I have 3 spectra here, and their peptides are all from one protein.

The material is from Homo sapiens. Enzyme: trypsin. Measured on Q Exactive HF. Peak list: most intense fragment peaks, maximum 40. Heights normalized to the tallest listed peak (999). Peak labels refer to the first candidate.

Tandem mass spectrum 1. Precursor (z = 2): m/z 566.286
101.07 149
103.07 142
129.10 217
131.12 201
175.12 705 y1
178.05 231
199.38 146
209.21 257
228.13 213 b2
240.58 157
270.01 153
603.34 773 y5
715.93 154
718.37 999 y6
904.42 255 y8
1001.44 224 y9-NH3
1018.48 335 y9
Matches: {"INGEN(deam)SEVIR": "99%"}

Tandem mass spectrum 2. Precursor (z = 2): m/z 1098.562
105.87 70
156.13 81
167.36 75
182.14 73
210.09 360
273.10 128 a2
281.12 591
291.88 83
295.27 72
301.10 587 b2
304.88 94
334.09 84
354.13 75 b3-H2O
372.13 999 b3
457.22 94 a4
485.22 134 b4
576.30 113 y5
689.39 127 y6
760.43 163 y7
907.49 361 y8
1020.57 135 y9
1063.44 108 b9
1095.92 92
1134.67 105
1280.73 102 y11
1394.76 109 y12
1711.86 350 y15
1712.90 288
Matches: {"(+26)-NC(cam)AISTENFLIFALSNSLR": "90%"}

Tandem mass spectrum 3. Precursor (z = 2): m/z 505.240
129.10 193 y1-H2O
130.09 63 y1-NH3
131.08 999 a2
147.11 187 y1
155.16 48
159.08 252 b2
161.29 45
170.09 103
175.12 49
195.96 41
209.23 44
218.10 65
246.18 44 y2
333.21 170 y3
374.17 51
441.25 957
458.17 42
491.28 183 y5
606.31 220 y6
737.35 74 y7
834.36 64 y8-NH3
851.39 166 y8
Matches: {"SANMDGTSVK": "99%"}

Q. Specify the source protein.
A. Low-density lipoprotein receptor-related protein 2 (LRP2, P98164).